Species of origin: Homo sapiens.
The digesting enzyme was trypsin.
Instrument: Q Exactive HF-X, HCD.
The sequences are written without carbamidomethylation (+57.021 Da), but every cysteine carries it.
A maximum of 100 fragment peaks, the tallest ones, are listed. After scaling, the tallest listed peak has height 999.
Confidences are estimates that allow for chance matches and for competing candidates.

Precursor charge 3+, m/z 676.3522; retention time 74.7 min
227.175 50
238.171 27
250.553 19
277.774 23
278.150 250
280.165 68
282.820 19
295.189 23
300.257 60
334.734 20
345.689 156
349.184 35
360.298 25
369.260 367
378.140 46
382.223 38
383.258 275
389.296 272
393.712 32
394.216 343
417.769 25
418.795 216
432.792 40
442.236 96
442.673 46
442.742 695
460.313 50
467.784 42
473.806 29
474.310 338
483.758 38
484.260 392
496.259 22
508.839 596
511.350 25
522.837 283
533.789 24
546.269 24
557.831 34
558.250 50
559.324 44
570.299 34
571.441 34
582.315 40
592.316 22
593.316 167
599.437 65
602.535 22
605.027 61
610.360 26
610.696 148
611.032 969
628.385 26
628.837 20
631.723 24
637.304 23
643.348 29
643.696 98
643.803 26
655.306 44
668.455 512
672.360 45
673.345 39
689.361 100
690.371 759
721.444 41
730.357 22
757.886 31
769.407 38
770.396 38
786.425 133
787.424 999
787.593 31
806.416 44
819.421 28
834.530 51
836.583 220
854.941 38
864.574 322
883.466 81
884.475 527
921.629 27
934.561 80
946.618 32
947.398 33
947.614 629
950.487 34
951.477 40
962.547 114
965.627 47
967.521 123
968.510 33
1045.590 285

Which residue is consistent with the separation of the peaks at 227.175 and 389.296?
The residue matching the gap of 162.121 is arginine (R) with a heavy SILAC label, residue mass 162.121.

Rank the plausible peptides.
LLR[Label:13C(6)]PLS[Phospho]PVT[Phospho]PPPPNSGSK[Label:2H(4)] - 99%

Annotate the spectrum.
227.175 (b2), 238.171 (y2), 295.189 (y3), 334.734 (b6-H3PO4^2), 345.689 (y7^2), 378.140 (internal PLS[Phospho]), 382.223 (y4), 383.258 (b7-H3PO4^2), 389.296 (b3), 394.216 (y8^2), 432.792 (b8-H3PO4^2), 442.742 (y9^2), 484.260 (y10-H3PO4^2), 533.789 (y11-H3PO4^2), 571.441 (a5), 582.315 (y12-H3PO4^2), 593.316 (y6), 599.437 (b5), 643.696 (precursor-H3PO4^3), 668.455 (b6-H3PO4), 672.360 (y7-H2O), 673.345 (y7-NH3), 690.371 (y7), 757.886 (b13-NH3^2), 769.407 (y8-H2O), 770.396 (y8-NH3), 787.424 (y8), 864.574 (b8-H3PO4), 884.475 (y9), 934.561 (a8), 962.547 (b8), 967.521 (y10-H3PO4), 1045.590 (b9-H3PO4)

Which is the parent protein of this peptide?
Histone-lysine N-methyltransferase SETD5 (SETD5, Q9C0A6), residues 847 to 864.